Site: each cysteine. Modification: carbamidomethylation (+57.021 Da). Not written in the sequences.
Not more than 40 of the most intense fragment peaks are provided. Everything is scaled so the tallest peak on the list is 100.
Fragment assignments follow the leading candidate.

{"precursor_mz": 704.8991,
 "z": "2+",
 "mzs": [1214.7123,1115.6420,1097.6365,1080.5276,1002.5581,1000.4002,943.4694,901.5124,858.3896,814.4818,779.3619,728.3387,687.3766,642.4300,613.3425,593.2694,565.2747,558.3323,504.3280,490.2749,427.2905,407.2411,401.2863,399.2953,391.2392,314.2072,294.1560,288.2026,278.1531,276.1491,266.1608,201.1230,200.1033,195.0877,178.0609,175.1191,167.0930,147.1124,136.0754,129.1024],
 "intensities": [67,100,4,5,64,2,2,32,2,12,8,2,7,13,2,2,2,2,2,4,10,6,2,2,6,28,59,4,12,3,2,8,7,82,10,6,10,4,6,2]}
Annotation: 167.09 [a2], 175.12 [y1], 195.09 [b2], 266.16 [a3], 276.15 [b3-H2O], 288.20 [y2], 294.16 [b3], 314.21 [internal VLT], 401.29 [y3], 407.24 [b4], 490.27 [b5-H2O], 642.43 [y5], 814.48 [y7], 901.51 [y8], 1002.56 [y9], 1097.64 [y10-H2O], 1115.64 [y10], 1214.71 [y11]
Proposed sequence: GHVLTSGDQILIR (very high, 99%)
Modified residues: none | Elemental formula: C61H105N19O19 | Precursor mass error: +0.2 ppm | Share of listed intensity explained: 83% | Bond coverage: 9 of 12 | Protein match: Nuclear pore membrane glycoprotein 210 (LOC113491631, A0A7E5V897) | Protein's organism: Trichoplusia ni | Precursor neutral mass: 1407.784 Da | Order taken from the database: G1-H2, G7-D8, Q9-I10

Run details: Organisms in this study: Spodoptera frugiperda and Trichoplusia ni. Conditions of this sample: strain: High Five; material: cells; extract: tryptic peptides, high pH reversed-phase prefractionated; method: MaxQuant Andromeda peak list, HCD FTMS. Digestion protease: trypsin. Fragment peaks have been charge-reduced to 1+ wherever their charge could be determined.